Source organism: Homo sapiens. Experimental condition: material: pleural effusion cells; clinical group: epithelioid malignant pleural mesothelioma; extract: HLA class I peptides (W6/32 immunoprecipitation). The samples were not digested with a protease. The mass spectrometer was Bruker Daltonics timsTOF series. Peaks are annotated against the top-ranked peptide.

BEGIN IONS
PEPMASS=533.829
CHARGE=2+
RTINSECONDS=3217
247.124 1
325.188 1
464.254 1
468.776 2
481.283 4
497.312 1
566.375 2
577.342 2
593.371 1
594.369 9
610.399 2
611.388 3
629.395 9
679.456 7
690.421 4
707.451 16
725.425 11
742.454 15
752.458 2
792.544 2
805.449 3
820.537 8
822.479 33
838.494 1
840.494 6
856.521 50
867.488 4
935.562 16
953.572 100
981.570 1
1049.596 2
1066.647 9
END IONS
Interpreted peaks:
y7: 856.521
y8: 953.572
b3: 325.188
b4: 481.283
b5: 594.369
b6: 707.451
b7: 822.479
b8: 935.562
y8-17^2+: 468.776
b4-17: 464.254
b5-17: 577.342
b6-17: 690.421
b7-17: 805.449
a5: 566.375
a6: 679.456
p: 1066.647
internal-NRIL: 497.312
Potential peptides:
* IPNRILDIL, probability 50%
* LPNLRILDL, probability 35%
More than one peptide fits the precursor and some of the fragments.
Precursor neutral mass: 1065.643 Da